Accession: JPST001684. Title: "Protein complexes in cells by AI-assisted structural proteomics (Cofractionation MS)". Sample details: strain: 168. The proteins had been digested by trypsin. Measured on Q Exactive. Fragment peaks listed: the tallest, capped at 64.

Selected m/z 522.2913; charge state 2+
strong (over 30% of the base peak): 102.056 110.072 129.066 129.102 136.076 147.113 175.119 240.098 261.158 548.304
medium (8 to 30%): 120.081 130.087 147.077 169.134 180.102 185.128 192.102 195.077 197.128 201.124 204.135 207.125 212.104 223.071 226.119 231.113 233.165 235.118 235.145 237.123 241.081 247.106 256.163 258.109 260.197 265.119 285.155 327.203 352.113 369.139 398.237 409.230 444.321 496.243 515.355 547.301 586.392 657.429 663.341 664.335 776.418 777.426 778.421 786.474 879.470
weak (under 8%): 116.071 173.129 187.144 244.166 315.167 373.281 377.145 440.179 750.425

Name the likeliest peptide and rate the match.
EQEAAAALIK
Conf.: 99%
Competing matches: none in contention

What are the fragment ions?
147.11 y1, 260.20 y2, 373.28 y3, 444.32 y4, 515.36 y5, 586.39 y6, 657.43 y7, 786.47 y8, 258.11 b2, 129.10 y1-H2O, 130.09 y1-NH3, 240.10 b2-H2O, 241.08 b2-NH3, 369.14 b3-H2O, 440.18 b4-H2O, 102.06 a1, 256.16 internal AAL, 285.16 internal AAAA, 327.20 internal AAAL

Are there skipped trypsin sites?
Missed sites: 0.

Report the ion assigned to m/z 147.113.
Ion: y1. m/z: 147.113. Corresponds to the last residue (K), charge 1+.

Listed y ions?
y1, y2, y3, y4, y5, y6, y7 and y8.

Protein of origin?
Peptidoglycan DL-endopeptidase CwlO (cwlO, P40767), residues 258 to 267.